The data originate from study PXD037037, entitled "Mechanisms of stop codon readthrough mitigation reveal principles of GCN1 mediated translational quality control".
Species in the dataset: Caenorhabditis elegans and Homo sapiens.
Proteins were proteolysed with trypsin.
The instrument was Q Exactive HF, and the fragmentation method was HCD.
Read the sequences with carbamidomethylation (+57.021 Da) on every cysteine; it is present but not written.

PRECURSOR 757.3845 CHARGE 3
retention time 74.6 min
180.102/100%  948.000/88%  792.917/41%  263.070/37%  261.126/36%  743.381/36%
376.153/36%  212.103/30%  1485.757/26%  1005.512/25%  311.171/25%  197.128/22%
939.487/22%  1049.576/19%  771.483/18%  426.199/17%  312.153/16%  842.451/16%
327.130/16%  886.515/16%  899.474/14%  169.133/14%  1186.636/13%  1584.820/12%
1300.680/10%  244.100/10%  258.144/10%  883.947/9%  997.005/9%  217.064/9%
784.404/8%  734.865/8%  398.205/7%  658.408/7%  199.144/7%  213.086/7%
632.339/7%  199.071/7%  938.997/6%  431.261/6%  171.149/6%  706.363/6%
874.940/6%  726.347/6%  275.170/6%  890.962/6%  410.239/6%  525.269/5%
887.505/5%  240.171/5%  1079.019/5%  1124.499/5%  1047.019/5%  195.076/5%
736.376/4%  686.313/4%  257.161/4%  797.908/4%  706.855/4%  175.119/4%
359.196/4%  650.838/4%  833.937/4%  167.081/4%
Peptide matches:
* IM(ox)DPNVVGQNHYDIARGVQK (99%)
Chemical formula: C97H156N30O31S | Calculated mass: 2269.1273 Da | Explained intensity: 76% | Backbone bonds with an ion: 15 of 19 | Protein match: ATP synthase subunit beta, mitochondrial (atp-2, P46561) | Protein positions: 416-435 | Protein's organism: Caenorhabditis elegans | Order taken from the database: G8-Q9, A15-R16, G17-V18, Q19-K20
Marked peaks: int(VV-CO) = 171.149; b2-CH4SO = 197.128; int(VV) = 199.144; int(PN) = 212.103; int(DP) = 213.086; y2-H2O = 257.161; y2-NH3 = 258.144; b2 = 261.126; int(M(ox)D) = 263.070; y2 = 275.170; int(PNV) = 311.171; b3-CH4SO = 312.153; int(DPN) = 327.130; b3 = 376.153; int(PNVV) = 410.239; int(DPNV) = 426.199; y4 = 431.261; y17^3+ = 632.339; y11^2+ = 650.838; y6 = 658.408; b6 = 686.313; y12-NH3^2+ = 706.363; y13-NH3^2+ = 734.865; y13^2+ = 743.381; y7 = 771.483; y14-NH3^2+ = 784.404; y14^2+ = 792.917; y15-NH3^2+ = 833.937; y15^2+ = 842.451; y8 = 886.515; y16-NH3^2+ = 890.962; y16^2+ = 899.474; y17-H2O^2+ = 938.997; y17-NH3^2+ = 939.487; y17^2+ = 948.000; y18-NH3^2+ = 997.005; y18^2+ = 1005.512; y9 = 1049.576; y19^2+ = 1079.019; y10 = 1186.636; y11 = 1300.680; y13 = 1485.757; y14 = 1584.820